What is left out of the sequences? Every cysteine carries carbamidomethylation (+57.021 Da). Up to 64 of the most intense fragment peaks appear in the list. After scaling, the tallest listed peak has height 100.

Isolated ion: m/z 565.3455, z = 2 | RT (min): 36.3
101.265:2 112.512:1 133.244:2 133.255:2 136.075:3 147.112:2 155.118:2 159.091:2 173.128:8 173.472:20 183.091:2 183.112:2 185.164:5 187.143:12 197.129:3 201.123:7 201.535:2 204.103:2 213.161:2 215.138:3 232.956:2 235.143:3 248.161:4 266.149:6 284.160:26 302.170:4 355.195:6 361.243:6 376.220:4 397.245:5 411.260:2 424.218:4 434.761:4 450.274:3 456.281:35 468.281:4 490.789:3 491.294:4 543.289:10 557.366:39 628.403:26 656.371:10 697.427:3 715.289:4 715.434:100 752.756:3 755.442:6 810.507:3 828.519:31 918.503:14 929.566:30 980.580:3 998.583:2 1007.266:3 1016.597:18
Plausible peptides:
* LSTLSAPVLTK (prob. 0.99)
Mods: none; Molecular formula: C51H92N12O16; Calculated mass: 1128.6754 Da; Matched intensity: 75%; Cleavages seen: 9 of 10; From protein: Cell wall protein Ecm33 (ecm33, B6JVD3); Protein positions: 109-119; Organism: Schizosaccharomyces japonicus
Ions assigned: 147.112 y1; 248.161 y2; 361.243 y3; 557.366 y5; 628.403 y6; 715.434 y7; 828.519 y8; 929.566 y9; 1016.597 y10; 201.123 b2; 302.170 b3; 697.427 y7-H2O; 810.507 y8-H2O; 456.281 y9-H2O++; 998.583 y10-H2O; 183.112 b2-H2O; 284.160 b3-H2O; 397.245 b4-H2O; 173.128 a2; 185.164 internal-VL-CO; 187.143 internal-TL-CO; 197.129 internal-PV; 213.161 internal-VL; 215.138 internal-TL; 355.195 internal-SAPV; 411.260 internal-PVLT

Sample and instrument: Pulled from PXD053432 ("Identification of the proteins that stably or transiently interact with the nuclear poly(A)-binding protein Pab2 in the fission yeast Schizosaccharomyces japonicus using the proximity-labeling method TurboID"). This one is from Schizosaccharomyces japonicus. Recorded for this sample: material: vegetative cells; genotype: parental strain (untagged); treatment: no bait (parental control); extract: streptavidin enrichment of biotinylated proteins. Proteins were digested with trypsin. The spectra come from Orbitrap Fusion, and fragmentation was by HCD.